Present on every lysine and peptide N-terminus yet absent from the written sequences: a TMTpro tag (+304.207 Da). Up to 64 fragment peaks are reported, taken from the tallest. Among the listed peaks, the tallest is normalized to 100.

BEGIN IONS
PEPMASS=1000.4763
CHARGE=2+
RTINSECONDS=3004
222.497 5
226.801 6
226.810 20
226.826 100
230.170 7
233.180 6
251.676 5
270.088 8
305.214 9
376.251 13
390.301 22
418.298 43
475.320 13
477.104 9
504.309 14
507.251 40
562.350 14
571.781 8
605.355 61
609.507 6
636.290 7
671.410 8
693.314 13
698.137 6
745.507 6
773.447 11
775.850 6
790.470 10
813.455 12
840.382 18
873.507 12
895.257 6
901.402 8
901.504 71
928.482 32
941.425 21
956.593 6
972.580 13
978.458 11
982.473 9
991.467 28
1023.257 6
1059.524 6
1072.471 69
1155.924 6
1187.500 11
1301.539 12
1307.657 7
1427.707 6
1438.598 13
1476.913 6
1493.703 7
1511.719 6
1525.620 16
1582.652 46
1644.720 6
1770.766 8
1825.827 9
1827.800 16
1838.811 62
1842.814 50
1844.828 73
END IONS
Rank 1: LGSHNDMTFGEGTSSR
Certainty: secure
Error: -0.5 ppm | Bond coverage: 12 of 15 | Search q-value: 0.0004 | Precursor neutral mass: 1998.938 Da | Order not shown by the fragments: G12-S15
Fragment matches: {"305.214": "cleaved tag", "390.301": "a(1)", "418.298": "b(1)", "475.320": "b(2)", "507.251": "y(5)", "562.350": "b(3)", "571.781": "b(8)-H2O(2+)", "636.290": "y(6)", "693.314": "y(7)", "813.455": "b(5)", "840.382": "y(8)", "928.482": "b(6)", "941.425": "y(9)", "991.467": "precursor-H2O(2+)", "1059.524": "b(7)", "1072.471": "y(10)", "1187.500": "y(11)", "1301.539": "y(12)", "1438.598": "y(13)", "1493.703": "b(11)", "1525.620": "y(14)", "1582.652": "y(15)", "1825.827": "b(15)"}

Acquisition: For digestion, trypsin was used. The measurements were made on Orbitrap Fusion Lumos.